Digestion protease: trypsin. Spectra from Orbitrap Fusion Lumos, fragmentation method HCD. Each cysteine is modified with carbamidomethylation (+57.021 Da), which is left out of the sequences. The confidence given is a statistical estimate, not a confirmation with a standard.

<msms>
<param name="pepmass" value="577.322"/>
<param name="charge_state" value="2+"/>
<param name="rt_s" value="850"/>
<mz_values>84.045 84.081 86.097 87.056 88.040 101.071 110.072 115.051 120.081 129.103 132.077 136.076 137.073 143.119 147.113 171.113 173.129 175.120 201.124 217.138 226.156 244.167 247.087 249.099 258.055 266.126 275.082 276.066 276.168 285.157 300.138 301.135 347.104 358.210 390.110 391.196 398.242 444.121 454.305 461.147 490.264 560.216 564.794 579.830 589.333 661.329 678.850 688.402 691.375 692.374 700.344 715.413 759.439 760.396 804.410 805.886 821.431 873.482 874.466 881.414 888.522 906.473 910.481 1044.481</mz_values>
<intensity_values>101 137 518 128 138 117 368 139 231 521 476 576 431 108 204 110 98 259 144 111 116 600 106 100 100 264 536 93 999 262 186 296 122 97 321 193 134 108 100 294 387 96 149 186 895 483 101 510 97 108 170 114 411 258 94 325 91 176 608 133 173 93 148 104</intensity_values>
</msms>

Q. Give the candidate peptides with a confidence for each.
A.
  HQVTYAPLPK	99%

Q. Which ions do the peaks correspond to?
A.
147.113 y1
244.167 y2
454.305 y4
688.402 y6
888.522 y8
266.126 b2
700.344 b6
910.481 b8
129.103 y1-18
226.156 y2-18
249.099 b2-17
84.045 imm Q-17
84.081 imm K-17
86.097 imm L/I
101.071 imm Q
110.072 imm H
136.076 imm Y

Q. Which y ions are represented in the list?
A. y1, y2, y4, y6 and y8.

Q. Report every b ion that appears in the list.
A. b2, b6 and b8.

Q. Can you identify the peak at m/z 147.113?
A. m/z 147.113 is labelled y1, which refers to the last residue (K), charge 1+.

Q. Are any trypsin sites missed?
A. Zero missed sites.